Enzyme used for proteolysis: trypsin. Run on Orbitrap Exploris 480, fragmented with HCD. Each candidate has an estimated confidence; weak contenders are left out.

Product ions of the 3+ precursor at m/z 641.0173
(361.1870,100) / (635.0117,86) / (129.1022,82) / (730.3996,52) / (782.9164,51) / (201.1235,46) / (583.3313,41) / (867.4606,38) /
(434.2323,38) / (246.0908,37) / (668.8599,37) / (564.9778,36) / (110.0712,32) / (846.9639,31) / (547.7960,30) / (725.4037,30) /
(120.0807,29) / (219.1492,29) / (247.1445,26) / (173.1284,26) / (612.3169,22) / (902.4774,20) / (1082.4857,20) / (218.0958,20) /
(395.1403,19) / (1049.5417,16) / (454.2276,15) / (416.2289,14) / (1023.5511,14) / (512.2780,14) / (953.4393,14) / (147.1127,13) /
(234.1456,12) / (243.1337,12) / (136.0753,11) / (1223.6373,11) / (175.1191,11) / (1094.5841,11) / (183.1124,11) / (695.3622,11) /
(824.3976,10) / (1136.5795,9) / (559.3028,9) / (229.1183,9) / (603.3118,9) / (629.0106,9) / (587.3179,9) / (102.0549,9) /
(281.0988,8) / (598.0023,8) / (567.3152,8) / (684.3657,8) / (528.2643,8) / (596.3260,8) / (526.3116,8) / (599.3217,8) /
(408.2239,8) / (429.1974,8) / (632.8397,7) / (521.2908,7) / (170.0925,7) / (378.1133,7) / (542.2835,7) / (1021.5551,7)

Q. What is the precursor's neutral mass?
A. 1920.030 Da = 3 × (m/z − 1.00728).

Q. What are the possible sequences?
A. EVKDLLEAGVHFGHLTR (almost certain, 99%)

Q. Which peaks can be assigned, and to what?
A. 102.05 is a1; 110.07 is immonium H; 120.08 is immonium F; 175.12 is y1; 201.12 is a2; 229.12 is b2; 243.13 is int. LE; 434.23 is y7^2; 454.23 is b4-H2O; 512.28 is y9^2; 526.31 is y4; 547.80 is y10^2; 564.98 is y15^3; 567.32 is b5-H2O; 583.33 is y5; 587.32 is b11-H2O^2; 596.33 is b11^2; 598.00 is y16^3; 603.31 is y11-H2O^2; 612.32 is y11^2; 635.01 is prec-H2O^3; 668.86 is y12^2; 725.40 is y13^2; 730.40 is y6; 782.92 is y14^2; 846.96 is y15^2; 867.46 is y7; 1023.55 is y9; 1094.58 is y10; 1223.64 is y11